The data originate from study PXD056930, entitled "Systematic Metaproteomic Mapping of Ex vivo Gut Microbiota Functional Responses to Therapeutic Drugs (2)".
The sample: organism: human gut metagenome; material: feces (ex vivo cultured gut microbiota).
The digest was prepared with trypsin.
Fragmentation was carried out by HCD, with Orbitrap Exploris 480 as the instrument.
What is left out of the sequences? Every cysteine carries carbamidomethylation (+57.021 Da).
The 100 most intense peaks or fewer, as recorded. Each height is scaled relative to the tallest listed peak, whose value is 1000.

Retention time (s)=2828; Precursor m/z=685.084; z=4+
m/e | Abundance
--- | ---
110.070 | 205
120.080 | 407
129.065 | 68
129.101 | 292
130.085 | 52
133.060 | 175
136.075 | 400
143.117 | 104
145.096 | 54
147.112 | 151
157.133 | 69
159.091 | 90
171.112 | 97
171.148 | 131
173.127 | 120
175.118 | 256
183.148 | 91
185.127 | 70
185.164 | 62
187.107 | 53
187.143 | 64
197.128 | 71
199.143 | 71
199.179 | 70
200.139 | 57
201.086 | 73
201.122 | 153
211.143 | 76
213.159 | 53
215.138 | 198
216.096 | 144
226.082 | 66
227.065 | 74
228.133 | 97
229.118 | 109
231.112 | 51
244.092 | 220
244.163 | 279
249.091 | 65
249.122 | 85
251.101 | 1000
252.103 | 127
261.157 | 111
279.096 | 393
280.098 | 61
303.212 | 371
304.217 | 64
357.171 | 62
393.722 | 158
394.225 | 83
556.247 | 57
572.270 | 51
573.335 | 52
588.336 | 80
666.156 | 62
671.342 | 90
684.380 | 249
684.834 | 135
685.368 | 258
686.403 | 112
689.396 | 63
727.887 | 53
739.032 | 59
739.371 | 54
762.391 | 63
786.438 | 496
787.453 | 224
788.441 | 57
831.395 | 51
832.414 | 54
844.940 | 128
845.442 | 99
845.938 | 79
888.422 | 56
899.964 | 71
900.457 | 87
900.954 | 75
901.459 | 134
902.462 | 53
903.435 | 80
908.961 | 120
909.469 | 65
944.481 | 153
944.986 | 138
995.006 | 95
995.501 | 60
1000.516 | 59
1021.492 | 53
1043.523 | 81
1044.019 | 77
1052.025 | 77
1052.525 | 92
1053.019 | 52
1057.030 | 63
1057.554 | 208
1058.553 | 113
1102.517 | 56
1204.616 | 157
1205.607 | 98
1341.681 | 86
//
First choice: DYIDQNTAQSFLHFGVDPTGLDKR
Estimated confidence: 0.99
PTMs: none | Chemical formula: C121H181N33O40 | Matched intensity: 61% | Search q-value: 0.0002
Explained peaks:
110.070 → Imm-H
120.080 → Imm-F
136.075 → Imm-Y
143.117 → GL-CO internal
171.112 → GL internal
175.118 → y1
201.122 → ID-CO internal
216.096 → NT internal
229.118 → ID internal
244.092 → DQ internal
251.101 → a2
252.103 → a2+i
261.157 → FL internal
279.096 → b2
280.098 → b2+i
303.212 → y2
304.217 → y2+i
357.171 → IDQ internal
393.722 → y7^2
394.225 → y7^2+i
588.336 → y5
671.342 → y12^2
689.396 → y6
727.887 → y13^2
786.438 → y7
844.940 → y15^2
845.442 → y15^2+i
845.938 → y15^2+2i
899.964 → y16-H2O^2
900.457 → y16-NH3^2
900.954 → y16-NH3^2+i
901.459 → y8
902.462 → y8+i
908.961 → y16^2
909.469 → y16^2+i
944.481 → y17^2
944.986 → y17^2+i
995.006 → y18^2
995.501 → y18^2+i
1043.523 → y19-NH3^2
1044.019 → y19-NH3^2+i
1052.025 → y19^2
1052.525 → y19^2+i
1053.019 → y19^2+2i
1057.554 → y10
1058.553 → y10+i
1204.616 → y11
1341.681 → y12